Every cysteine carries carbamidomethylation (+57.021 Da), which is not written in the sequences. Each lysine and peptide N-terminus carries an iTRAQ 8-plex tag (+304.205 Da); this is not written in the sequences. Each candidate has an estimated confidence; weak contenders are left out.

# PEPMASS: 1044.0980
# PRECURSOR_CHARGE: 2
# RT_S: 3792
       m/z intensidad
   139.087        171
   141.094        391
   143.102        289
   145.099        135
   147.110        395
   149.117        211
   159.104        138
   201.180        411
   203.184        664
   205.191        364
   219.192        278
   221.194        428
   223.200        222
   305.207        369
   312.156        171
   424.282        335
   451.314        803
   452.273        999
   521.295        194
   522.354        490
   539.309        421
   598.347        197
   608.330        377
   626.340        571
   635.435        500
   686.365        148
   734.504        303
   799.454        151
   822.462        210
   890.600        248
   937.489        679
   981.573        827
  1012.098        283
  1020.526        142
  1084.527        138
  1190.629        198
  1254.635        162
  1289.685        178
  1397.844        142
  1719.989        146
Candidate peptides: {"FSSPVDM[Oxidation]LGVVLAK": "high, 99%"}
Formula: C81[13C]14H159N21[15N]2O26S
Mass error: -6.9 ppm
Backbone bonds with an ion: 12 of 13
Measured neutral mass: 2086.181 Da
Fragment matches: 312.156 is int PVD; 424.282 is a1; 451.314 is y1; 452.273 is b1; 521.295 is b2-18; 522.354 is y2; 539.309 is b2; 598.347 is a3; 608.330 is b3-18; 626.340 is b3; 635.435 is y3; 734.504 is y4; 822.462 is b5; 890.600 is y6; 937.489 is b6; 1012.098 is precursor-64^2+; 1020.526 is b7-64; 1084.527 is b7; 1190.629 is b9-64; 1254.635 is b9

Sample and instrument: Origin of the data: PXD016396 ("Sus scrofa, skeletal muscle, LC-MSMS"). Biological source: Sus scrofa domesticus. Recorded for this sample: run type: fraction series; strain: Duroc x Landrace x Large White crossbred; material: longissimus dorsi skeletal muscle; multiplexed diets: control (1.31% lysine), lysine deficiency (0.83% lysine), lysine rescue, pooled reference; fraction: 8. Proteolysis was carried out with trypsin. The measurements used Orbitrap Fusion as the mass spectrometer and HCD for fragmentation.